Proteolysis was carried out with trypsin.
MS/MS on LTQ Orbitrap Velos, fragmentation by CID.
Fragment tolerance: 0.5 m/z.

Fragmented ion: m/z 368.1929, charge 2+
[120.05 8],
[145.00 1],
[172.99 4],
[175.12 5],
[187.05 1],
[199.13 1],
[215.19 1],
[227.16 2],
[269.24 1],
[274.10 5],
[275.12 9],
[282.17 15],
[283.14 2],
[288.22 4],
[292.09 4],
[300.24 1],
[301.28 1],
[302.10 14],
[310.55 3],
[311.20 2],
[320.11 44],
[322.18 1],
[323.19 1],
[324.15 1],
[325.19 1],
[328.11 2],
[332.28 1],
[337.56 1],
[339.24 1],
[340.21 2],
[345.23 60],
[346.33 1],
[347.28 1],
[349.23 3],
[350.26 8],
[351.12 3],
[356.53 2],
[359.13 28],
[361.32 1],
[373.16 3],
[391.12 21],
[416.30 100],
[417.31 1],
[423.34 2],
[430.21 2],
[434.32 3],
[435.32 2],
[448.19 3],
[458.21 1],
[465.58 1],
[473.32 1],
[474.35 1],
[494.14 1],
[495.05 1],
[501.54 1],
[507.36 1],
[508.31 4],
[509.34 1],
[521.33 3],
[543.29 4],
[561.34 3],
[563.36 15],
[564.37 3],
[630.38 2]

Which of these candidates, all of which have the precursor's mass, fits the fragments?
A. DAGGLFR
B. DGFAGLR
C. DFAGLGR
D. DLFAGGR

B (DGFAGLR).

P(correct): 99%
Fragment annotation: [(416.30, "y4"), (345.23, "y3"), (320.11, "b3"), (359.13, "p-H2O++"), (391.12, "b4"), (282.17, "y5++"), (563.36, "y5"), (302.10, "b3-H2O"), (120.05, "imm(F)"), (175.12, "y1"), (543.29, "b6-H2O"), (288.22, "y2"), (172.99, "b2"), (292.09, "a3"), (373.16, "b4-H2O"), (561.34, "b6"), (564.37, "y5 M+1"), (448.19, "b5"), (430.21, "b5-H2O"), (417.31, "y4 M+1")]